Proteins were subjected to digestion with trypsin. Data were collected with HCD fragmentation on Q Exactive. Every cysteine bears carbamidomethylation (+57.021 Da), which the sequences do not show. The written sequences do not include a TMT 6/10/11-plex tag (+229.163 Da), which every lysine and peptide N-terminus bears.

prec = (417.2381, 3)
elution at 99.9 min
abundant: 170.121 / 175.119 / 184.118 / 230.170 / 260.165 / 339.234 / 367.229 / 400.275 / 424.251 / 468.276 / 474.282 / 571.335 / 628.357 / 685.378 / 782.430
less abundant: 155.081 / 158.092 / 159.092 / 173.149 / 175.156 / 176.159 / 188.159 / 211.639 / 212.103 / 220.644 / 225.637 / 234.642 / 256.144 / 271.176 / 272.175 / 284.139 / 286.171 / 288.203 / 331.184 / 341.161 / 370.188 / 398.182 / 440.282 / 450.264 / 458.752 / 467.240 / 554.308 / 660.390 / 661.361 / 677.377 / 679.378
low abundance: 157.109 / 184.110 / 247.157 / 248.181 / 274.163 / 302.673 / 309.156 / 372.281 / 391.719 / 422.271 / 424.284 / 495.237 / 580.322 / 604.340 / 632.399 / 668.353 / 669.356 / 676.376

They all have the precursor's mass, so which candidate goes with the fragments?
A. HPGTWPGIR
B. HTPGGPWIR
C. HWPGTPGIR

B, peptide HTPGGPWIR.

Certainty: 99%
Assigned peaks: y1 (175.119), y2 (288.203), y3 (474.282), y4 (571.335), y4²⁺ (286.171), y5 (628.357), y6 (685.378), y7 (782.430), y7²⁺ (391.719), b1 (367.229), b1²⁺ (184.118), b2 (468.276), b2²⁺ (234.642), b5 (679.378), y1-H2O (157.109), y1-NH3 (158.092), y2-NH3 (271.176), y4-NH3 (554.308), y6-NH3 (668.353), b2-H2O (450.264), b2-H2O²⁺ (225.637), b3-H2O²⁺ (274.163), b4-H2O (604.340), b4-H2O²⁺ (302.673), b5-H2O (661.361), b5-H2O²⁺ (331.184), a1 (339.234), a2 (440.282), internal PG (155.081), internal PGG (212.103), internal PW-CO (256.144), internal PW (284.139), internal PGGP (309.156), internal GPW (341.161), internal GGPW (398.182), internal PGGPW (495.237), imm W (159.092), cleaved tag (230.170)